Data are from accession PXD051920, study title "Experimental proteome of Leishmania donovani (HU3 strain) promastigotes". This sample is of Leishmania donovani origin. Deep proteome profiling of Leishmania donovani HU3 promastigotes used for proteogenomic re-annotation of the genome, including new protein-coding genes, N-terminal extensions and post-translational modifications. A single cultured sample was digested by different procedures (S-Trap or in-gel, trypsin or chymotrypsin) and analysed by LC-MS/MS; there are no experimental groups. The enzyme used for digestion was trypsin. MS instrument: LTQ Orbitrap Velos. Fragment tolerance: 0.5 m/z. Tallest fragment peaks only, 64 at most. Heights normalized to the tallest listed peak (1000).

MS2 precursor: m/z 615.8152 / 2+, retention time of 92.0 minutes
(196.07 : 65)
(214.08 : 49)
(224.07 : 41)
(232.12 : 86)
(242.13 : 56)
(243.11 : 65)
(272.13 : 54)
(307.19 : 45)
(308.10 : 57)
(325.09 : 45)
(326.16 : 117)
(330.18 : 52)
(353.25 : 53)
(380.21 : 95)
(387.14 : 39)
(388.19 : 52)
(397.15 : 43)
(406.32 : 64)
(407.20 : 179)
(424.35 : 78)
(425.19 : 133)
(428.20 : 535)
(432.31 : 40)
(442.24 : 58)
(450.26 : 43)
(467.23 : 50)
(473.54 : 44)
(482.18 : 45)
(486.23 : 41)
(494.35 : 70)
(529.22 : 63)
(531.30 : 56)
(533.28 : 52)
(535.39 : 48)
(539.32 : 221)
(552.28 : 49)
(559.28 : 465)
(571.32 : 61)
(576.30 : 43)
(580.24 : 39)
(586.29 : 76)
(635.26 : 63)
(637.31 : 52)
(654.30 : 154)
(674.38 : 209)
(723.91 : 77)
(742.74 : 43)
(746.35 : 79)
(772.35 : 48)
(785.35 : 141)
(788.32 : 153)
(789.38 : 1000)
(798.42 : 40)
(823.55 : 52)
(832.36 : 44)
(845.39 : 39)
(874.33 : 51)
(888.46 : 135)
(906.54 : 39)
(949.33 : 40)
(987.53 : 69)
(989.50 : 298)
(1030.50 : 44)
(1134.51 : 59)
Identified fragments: 232.12 y2, 428.20 y4, 559.28 y5, 674.38 y6, 789.38 y7, 888.46 y8, 989.50 y9, 242.13 b2, 442.24 b4, 772.35 y7-NH3, 224.07 b2-H2O, 326.16 b3-NH3, 424.35 b4-H2O, 425.19 b4-NH3, 539.32 b5-H2O, 654.30 b6-H2O, 785.35 b7-H2O
Match: QITVN(+0.98)DMPVGR 99%
Modified residues: deamidation on N5
Molecular formula: C51H87N15O18S
Calculated monoisotopic mass: 1229.6074 Da
Error: +6.8 ppm
Share of listed intensity explained: 58%
Bonds covered: 7 of 10